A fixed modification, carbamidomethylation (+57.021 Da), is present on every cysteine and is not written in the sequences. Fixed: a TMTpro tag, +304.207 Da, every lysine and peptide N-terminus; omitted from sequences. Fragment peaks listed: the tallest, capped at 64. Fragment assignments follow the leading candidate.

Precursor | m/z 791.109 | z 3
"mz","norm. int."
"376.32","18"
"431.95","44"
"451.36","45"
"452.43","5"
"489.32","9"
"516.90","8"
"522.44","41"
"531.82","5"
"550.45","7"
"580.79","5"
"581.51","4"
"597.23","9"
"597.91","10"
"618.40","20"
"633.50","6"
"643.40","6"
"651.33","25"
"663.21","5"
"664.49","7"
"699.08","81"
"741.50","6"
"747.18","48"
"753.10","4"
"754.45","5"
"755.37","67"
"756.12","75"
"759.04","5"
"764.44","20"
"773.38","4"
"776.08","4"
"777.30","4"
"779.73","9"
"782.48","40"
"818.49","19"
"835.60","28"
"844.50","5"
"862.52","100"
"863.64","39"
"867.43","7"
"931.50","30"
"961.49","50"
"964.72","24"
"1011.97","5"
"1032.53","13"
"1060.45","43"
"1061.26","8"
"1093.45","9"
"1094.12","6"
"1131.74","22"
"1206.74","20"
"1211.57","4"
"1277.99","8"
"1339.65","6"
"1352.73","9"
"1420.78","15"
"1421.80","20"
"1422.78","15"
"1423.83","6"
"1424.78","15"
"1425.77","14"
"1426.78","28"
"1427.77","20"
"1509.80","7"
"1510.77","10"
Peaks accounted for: 862.52 -> y5, 699.08 -> b11^2, 755.37 -> b12^2, 961.49 -> b16^2, 451.36 -> y1, 431.95 -> y5^2, 863.64 -> y5 iso1, 1032.53 -> y7, 597.23 -> b9-H2O^2, 516.90 -> y7^2, 1509.80 -> b12, 867.43 -> b5, 550.45 -> y2, 664.49 -> y3, 1339.65 -> b10, 754.45 -> b4, 580.79 -> y8^2, 452.43 -> y1 iso1, 1211.57 -> b9, 753.10 -> y12^2
Best hit: TCTSLGSSIQGLPTNVK
P(correct): 99%
PTMs: only the fixed ones
Formula: C89[13C]14H177N23[15N]4O33S
Monoisotopic mass: 2370.3074 Da
Share of listed intensity explained: 41%
From protein: Perilipin-3 (PLIN3, O60664)
Location: 340-356
Species: Homo sapiens
Measured neutral mass: 2370.305 Da
Residues whose order the peaks leave open: T1-S4, G6-I9, P13-T14

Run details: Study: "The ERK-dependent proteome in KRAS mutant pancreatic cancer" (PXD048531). The sample is from Homo sapiens. Sample conditions: material: cultured cells; health: pancreatic ductal adenocarcinoma (KRAS mutant); extract: total peptides (global proteome); multiplexed conditions: SCH772984 1 uM vs vehicle (DMSO), 1 h and 24 h; fraction: 16. Enzyme: trypsin. Instrument: Orbitrap Fusion Lumos (fragmentation by CID). Fragment m/z values are accurate only to about 0.5.